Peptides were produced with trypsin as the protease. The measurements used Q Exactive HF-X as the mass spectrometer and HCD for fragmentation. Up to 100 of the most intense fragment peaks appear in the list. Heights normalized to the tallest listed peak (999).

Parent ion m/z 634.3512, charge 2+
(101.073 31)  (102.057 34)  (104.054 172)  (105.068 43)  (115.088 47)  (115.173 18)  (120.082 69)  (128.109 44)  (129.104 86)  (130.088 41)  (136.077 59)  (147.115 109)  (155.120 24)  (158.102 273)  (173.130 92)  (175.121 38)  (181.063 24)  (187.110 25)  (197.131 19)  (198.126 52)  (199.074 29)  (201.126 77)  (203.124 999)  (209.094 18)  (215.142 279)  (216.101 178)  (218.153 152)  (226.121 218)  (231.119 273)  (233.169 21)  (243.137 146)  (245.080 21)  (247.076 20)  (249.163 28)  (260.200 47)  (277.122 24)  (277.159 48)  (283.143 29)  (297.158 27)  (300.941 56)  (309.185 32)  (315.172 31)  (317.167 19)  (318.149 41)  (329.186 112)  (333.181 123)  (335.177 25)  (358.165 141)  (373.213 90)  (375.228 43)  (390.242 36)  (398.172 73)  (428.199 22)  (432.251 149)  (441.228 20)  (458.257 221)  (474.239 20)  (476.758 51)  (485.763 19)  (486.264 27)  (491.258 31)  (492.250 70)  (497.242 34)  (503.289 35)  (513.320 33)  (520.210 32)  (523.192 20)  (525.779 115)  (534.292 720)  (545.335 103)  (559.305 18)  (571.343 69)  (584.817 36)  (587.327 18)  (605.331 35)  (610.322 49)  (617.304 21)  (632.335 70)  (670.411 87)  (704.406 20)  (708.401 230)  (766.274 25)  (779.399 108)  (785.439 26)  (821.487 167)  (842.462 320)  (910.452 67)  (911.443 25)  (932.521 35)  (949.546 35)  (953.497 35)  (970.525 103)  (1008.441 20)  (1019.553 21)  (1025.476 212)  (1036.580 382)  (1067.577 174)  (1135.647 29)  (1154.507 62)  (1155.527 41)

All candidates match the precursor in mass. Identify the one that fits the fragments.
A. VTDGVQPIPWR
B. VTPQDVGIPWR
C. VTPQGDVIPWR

Result: C, VTPQGDVIPWR. Ion matches (b and y): 7 for A, 10 for B and 12 for C.

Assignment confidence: confident
Identified fragments:
ion	m/z
y9++	534.292
y7+	842.462
y3+	458.257
y9+	1067.577
y9-NH3++	525.779
y8+	970.525
a2+	173.130
y5+	670.411
b2+	201.126
PQGD internal	398.172
y4+	571.343
y8-H2O++	476.758
y1+	175.121
y10++	584.817
y8-NH3+	953.497
PQGDV internal	497.242
Imm-Q	101.073
PQG internal	283.143
y6+	785.439
y3-NH3+	441.228
y8++	485.763